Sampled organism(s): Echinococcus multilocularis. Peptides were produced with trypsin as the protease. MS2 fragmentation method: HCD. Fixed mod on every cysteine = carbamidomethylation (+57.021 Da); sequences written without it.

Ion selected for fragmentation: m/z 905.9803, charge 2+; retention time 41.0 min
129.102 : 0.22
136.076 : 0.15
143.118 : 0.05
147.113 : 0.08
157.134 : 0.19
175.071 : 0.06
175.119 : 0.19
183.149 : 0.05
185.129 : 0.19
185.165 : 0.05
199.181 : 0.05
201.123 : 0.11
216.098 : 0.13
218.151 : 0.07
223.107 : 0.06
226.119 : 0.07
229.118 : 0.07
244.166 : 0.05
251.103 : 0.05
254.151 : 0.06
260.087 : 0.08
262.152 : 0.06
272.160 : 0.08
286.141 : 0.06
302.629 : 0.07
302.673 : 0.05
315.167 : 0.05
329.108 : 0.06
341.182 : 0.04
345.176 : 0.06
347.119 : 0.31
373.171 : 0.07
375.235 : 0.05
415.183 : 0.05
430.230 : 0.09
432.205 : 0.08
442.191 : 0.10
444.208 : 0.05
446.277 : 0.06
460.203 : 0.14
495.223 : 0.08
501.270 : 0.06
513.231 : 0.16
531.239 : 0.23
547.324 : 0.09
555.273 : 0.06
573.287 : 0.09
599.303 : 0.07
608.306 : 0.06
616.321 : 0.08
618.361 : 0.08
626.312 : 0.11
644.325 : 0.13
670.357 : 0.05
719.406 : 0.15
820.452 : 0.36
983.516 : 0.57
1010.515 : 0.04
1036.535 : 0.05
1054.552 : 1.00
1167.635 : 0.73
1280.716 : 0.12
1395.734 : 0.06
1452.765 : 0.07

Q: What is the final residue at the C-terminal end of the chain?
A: Arginine, written R.

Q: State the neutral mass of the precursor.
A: 1809.946 Da, found by subtracting 1.00728 from the m/z and multiplying the difference by 2.

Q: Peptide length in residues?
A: Residues: 18.

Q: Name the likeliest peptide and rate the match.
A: {"ALSSGDIIAYTTATALSR": 0.99}

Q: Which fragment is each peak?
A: y10 (1054.552) | y11 (1167.635) | y9 (983.516) | y8 (820.452) | internal-SSGD (347.119) | b6 (531.239) | b2 (185.129) | y1 (175.119) | a2 (157.134) | b6-H2O (513.231) | imm Y (136.076) | y7 (719.406) | b7 (644.325) | y12 (1280.716) | internal-LS (201.123) | b7-H2O (626.312) | y5 (547.324) | y6 (618.361) | b3 (272.160) | internal-SGD (260.087) | y14 (1452.765) | internal-SGDI (373.171) | internal-DI (229.118) | y4 (446.277) | y13 (1395.734) | internal-SS (175.071) | internal-GDI (286.141) | y2 (262.152) | b3-H2O (254.151) | internal-LSSG (345.176) | a3 (244.166) | y3 (375.235) | y10-H2O (1036.535) | b4-H2O (341.182)